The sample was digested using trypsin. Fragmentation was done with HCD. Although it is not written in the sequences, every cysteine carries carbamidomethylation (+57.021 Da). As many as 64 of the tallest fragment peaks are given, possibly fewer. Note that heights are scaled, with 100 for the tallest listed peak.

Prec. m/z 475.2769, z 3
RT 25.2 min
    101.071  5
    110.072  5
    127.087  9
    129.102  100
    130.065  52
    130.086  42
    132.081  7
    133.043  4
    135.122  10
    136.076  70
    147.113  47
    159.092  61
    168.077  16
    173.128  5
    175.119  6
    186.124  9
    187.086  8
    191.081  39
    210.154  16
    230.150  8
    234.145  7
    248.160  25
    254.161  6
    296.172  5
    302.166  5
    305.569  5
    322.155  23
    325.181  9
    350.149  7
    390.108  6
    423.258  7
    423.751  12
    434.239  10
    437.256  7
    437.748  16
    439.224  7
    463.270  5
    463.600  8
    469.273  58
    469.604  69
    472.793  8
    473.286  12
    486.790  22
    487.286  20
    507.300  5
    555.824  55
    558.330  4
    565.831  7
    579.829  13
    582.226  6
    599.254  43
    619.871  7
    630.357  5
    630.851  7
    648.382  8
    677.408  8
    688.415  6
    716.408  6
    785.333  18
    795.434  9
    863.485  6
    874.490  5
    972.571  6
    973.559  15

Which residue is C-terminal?
K = lysine.

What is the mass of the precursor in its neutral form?
A neutral mass of 1422.809 Da follows from (m/z − 1.00728) × 3.

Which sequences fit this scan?
QGKPRPQVVWTK
Confidence: 99%

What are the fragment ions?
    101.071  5 [a1]
    110.072  5 [?]
    127.087  9 [?]
    129.102  100 [y1-18]
    130.065  52 [?]
    130.086  42 [y1-17]
    132.081  7 [?]
    133.043  4 [?]
    135.122  10 [?]
    136.076  70 [?]
    147.113  47 [y1]
    159.092  61 [imm W]
    168.077  16 [b2-18]
    173.128  5 [?]
    175.119  6 [?]
    186.124  9 [internal GK]
    187.086  8 [?]
    191.081  39 [?]
    210.154  16 [?]
    230.150  8 [y2-18]
    234.145  7 [?]
    248.160  25 [y2]
    254.161  6 [internal PR]
    296.172  5 [b3-18]
    302.166  5 [?]
    305.569  5 [?]
    322.155  23 [?]
    325.181  9 [?]
    350.149  7 [?]
    390.108  6 [?]
    423.258  7 [?]
    423.751  12 [?]
    434.239  10 [y3]
    437.256  7 [b8-18^2]
    437.748  16 [b8-17^2]
    439.224  7 [?]
    463.270  5 [?]
    463.600  8 [?]
    469.273  58 [parent-18^3]
    469.604  69 [parent-17^3]
    472.793  8 [?]
    473.286  12 [?]
    486.790  22 [b9-18^2]
    487.286  20 [b9-17^2]
    507.300  5 [y8^2]
    555.824  55 [y9^2]
    558.330  4 [?]
    565.831  7 [?]
    579.829  13 [b10-18^2]
    582.226  6 [?]
    599.254  43 [?]
    619.871  7 [y10^2]
    630.357  5 [b11-18^2]
    630.851  7 [b11-17^2]
    648.382  8 [y11^2]
    677.408  8 [internal PRPQVV]
    688.415  6 [?]
    716.408  6 [?]
    785.333  18 [?]
    795.434  9 [?]
    863.485  6 [?]
    874.490  5 [b8-17]
    972.571  6 [b9-18]
    973.559  15 [b9-17]

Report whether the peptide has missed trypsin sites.
It has none.

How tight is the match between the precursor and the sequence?
With a calculated m/z of 475.2771, the error comes to -0.5 ppm.

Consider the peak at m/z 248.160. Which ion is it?
m/z 248.160, ion y2, the last 2 residues (TK), charge 1+.

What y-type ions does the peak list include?
y1, y2, y3, y8, y9, y10 and y11.